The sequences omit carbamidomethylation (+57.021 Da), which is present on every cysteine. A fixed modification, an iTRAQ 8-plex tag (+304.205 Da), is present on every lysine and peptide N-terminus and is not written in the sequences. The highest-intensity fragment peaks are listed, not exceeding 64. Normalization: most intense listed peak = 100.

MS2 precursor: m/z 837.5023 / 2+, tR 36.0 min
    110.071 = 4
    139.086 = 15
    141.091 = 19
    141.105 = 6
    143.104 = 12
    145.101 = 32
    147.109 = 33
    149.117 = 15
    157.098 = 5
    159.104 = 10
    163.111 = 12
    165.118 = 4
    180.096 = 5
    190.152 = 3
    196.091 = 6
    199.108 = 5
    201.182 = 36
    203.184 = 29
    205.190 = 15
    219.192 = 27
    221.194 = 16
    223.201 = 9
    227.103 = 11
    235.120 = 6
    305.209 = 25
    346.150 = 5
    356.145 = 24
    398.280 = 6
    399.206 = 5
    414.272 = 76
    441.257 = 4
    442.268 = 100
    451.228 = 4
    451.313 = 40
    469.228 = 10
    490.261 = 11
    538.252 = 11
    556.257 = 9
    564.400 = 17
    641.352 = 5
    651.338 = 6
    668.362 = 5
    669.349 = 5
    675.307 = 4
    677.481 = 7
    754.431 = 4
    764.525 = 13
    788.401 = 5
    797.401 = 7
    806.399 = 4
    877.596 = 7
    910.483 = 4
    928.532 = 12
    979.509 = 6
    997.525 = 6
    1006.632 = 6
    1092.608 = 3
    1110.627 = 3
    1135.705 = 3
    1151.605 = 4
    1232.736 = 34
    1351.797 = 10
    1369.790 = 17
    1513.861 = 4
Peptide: HPEELSLLK, near certain, 99%
Mods: only the fixed ones | Molecular formula: C62[13C]14H128N18[15N]2O21 | Error: -4.3 ppm | Observed mass: 1672.990 Da
Ions assigned: {"451.313": "y1", "564.400": "y2", "677.481": "y3", "764.525": "y4", "877.596": "y5", "1006.632": "y6", "1135.705": "y7", "1232.736": "y8", "442.268": "b1", "668.362": "b3", "797.401": "b4", "399.206": "b4 2+", "910.483": "b5", "997.525": "b6", "1110.627": "b7", "979.509": "b6-H2O", "490.261": "b6-H2O 2+", "1092.608": "b7-H2O", "414.272": "a1", "199.108": "internal-PE-CO", "227.103": "internal-PE", "356.145": "internal-PEE", "469.228": "internal-PEEL", "556.257": "internal-PEELS", "110.071": "imm(H)", "305.209": "intact tag"}

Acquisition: Species: Capra hircus. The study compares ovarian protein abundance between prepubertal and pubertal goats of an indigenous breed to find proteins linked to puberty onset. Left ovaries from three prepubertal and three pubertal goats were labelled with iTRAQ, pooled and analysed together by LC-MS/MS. The sample: strain: Anhui white goat; material: ovary; itraq mix: prepubertal and pubertal ovaries. Digested with trypsin. Instrument of acquisition: Q Exactive HF.